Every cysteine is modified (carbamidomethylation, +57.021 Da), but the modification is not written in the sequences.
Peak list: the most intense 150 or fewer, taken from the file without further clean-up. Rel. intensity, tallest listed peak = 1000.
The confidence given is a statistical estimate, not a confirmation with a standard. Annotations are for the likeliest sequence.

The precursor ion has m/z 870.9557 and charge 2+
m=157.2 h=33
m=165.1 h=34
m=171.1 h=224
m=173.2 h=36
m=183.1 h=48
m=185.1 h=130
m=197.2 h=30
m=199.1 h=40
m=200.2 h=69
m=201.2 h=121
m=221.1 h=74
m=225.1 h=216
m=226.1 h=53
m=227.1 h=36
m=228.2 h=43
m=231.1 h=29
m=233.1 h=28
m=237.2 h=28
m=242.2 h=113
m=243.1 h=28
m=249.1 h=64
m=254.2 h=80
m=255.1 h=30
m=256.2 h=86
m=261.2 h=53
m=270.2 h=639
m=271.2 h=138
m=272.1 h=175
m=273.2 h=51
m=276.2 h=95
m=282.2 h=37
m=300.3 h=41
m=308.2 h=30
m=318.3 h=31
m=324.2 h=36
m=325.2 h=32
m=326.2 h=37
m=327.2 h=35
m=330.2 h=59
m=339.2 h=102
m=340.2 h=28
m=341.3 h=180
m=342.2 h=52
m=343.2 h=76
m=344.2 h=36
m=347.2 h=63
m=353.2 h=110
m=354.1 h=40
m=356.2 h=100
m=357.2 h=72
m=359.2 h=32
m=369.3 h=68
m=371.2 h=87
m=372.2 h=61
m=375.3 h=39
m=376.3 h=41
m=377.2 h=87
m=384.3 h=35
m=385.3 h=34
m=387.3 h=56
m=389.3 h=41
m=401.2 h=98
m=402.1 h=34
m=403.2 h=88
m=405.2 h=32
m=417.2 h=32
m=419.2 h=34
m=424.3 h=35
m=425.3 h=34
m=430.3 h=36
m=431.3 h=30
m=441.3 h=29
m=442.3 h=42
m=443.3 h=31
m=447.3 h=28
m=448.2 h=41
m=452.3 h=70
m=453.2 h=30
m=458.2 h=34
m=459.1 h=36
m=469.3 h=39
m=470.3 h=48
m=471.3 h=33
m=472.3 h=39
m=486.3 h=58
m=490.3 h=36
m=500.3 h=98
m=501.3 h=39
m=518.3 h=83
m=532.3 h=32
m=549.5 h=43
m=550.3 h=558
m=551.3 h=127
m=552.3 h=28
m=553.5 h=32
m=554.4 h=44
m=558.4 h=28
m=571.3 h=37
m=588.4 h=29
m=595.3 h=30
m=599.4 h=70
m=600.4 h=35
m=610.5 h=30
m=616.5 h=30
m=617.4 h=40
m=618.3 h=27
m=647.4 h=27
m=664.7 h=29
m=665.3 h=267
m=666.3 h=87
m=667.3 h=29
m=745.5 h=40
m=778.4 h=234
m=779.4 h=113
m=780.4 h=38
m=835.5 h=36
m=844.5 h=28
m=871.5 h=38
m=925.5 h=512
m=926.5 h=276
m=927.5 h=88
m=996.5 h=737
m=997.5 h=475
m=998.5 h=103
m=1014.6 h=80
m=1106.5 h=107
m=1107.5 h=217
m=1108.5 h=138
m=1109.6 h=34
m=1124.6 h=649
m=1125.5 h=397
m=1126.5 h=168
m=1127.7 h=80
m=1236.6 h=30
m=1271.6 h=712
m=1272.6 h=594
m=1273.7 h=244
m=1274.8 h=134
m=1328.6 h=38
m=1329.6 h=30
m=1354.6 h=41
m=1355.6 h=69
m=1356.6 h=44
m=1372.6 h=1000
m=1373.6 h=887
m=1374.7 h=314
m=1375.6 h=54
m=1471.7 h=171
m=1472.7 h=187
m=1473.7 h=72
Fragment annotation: 185.1 y1, 272.1 y2, 403.2 y3, 550.3 y4, 665.3 y5, 778.4 y6, 925.5 y7, 996.5 y8, 1124.6 y9, 1271.6 y10, 1372.6 y11, 1471.7 y12, 171.1 b2, 270.2 b3, 369.3 b4, 470.3 b5, 617.4 b6, 745.5 b7, 254.2 y2-H2O, 1106.5 y9-H2O, 1107.5 y9-NH3, 1354.6 y11-H2O, 1355.6 y11-NH3, 452.3 b5-H2O, 599.4 b6-H2O, 242.2 a3, 341.3 a4, 442.3 a5, 551.3 y4 13C, 666.3 y5 13C, 779.4 y6 13C, 926.5 y7 13C, 997.5 y8 13C, 1108.5 y9-NH3 13C, 1125.5 y9 13C, 1272.6 y10 13C, 1356.6 y11-NH3 13C, 1373.6 y11 13C, 1472.7 y12 13C
Putative peptide: LGVVTFQAFIDFMSR[Label:13C(6)15N(4)]
Match confidence: 0.99
Modified residues: a heavy SILAC label on R15; Elemental formula: C75[13C]6H123N15[15N]4O21S; Share of listed intensity explained: 63%; Backbone bonds with an ion: 13 of 14; From protein: Alpha-actinin-1 (ACTN1, P12814); Residues: 804-818; Order taken from the database: L1-G2

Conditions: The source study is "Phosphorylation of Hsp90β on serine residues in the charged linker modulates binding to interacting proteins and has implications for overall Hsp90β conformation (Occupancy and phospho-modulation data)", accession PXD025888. Sample from Homo sapiens. Which instrument? Orbitrap Fusion. MS2 resolution: low (0.5 m/z tolerance).